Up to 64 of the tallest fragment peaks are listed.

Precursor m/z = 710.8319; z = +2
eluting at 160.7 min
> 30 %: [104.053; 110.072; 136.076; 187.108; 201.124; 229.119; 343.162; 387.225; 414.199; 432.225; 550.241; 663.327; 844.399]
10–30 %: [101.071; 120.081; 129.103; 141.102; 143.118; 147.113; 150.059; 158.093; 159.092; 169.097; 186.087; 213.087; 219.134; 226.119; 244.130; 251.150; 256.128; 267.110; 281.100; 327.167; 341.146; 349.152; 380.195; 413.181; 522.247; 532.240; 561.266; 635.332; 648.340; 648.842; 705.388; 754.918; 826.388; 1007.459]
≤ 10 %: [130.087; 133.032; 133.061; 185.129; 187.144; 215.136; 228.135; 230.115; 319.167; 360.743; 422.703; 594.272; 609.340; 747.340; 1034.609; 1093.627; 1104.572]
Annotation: 432.225 [y3]; 561.266 [y4]; 747.340 [y5]; 844.399 [y6]; 422.703 [y6(2+)]; 1007.459 [y7]; 229.119 [b2]; 343.162 [b3]; 414.199 [b4]; 826.388 [y6-H2O]; 201.124 [a2]; 158.093 [internal NA-CO]; 186.087 [internal NA]; 228.135 [internal LN]; 251.150 [internal HL]; 267.110 [internal EH]; 349.152 [internal NAY]; 380.195 [internal EHL]; 413.181 [internal PWE]; 550.241 [internal PWEH]; 663.327 [internal PWEHL]; 110.072 [immonium H]; 136.076 [immonium Y]; 159.092 [immonium W]
Candidate sequences:
1. DLNAYPWEHLY, 99%
Mods: none; Chemical formula: C68H89N15O19; Monoisotopic mass: 1419.6459 Da; Error: +2.3 ppm; Bond coverage: 7 of 10; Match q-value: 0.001; Protein: Methylosome subunit pICln (CLNS1A, A0A8V0X4F1); Protein positions: 55-65; Organism: Gallus gallus; Observed mass: 1419.649 Da

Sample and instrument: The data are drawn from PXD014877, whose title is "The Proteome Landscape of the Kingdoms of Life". Recorded for this sample: organism: Gallus gallus; fraction: high-pH fraction 7. The proteins underwent trypsin digestion. Tandem mass spectra were obtained on Q Exactive by means of HCD fragmentation.